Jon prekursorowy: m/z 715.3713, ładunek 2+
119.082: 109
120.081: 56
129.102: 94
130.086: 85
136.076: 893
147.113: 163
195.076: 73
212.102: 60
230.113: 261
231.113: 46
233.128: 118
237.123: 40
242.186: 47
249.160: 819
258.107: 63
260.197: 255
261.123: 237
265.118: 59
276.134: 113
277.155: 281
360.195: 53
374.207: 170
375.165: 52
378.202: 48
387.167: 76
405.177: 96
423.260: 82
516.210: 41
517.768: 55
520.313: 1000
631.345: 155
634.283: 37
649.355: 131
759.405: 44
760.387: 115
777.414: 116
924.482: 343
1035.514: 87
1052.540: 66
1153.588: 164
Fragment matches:
147.113	y1
260.197	y2
423.260	y3
520.313	y4
649.355	y5
777.414	y6
924.482	y7
1052.540	y8
1153.588	y9
277.155	b2
378.202	b3
129.102	y1-18
130.086	y1-17
242.186	y2-18
631.345	y5-18
759.405	y6-18
760.387	y6-17
1035.514	y8-17
517.768	y8-18^2
360.195	b3-18
249.160	a2
212.102	int(TQ-18)
230.113	int(TQ)
233.128	int(PY-28)
237.123	int(YT-28)
258.107	int(QE)
261.123	int(PY)
265.118	int(YT)
276.134	int(QF)
374.207	int(PYL)
387.167	int(FQE-18)
405.177	int(FQE)
120.081	F immonium
136.076	Y immonium
ID: LYTQFQEPYLK
Posterior probability: 0.99
Modifications: none; Chemical formula: C69H100N14O19; Precursor mass error: -0.6 ppm; Intensity explained: 95%; Bonds covered: 9 of 10; Observed mass: 1428.728 Da

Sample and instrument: Recorded for this sample: run type: standard. These are HCD spectra. Origin: chemical peptide synthesis.